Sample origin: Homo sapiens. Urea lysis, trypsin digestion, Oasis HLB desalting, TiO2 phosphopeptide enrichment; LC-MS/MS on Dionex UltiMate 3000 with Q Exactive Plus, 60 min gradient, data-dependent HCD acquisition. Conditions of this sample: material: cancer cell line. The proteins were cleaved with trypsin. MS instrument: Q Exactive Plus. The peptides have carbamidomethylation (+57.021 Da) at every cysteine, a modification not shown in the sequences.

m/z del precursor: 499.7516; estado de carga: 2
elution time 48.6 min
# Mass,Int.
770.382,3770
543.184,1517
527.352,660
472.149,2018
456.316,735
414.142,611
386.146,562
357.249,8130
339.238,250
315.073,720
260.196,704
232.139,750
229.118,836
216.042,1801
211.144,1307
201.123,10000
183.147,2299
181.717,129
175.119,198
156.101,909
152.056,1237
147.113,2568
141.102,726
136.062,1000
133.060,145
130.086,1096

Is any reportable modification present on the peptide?
Yes, the peptide is modified: phosphorylation on Y3.

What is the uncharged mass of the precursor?
Take the m/z, subtract 1.00728, multiply what remains by 2, and you get 997.489 Da.

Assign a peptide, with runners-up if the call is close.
{"DIY(ph)AVPIK": 0.99}

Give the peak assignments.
{"130.086": "y1-NH3", "147.113": "y1", "183.147": "int(PI-CO)", "201.123": "a2", "211.144": "int(PI)", "216.042": "imm Y(ph)", "229.118": "b2", "260.196": "y2", "315.073": "int(Y(ph)A)", "339.238": "y3-H2O", "357.249": "y3", "414.142": "int(Y(ph)AV)", "456.316": "y4", "472.149": "b3", "527.352": "y5", "543.184": "b4", "770.382": "y6"}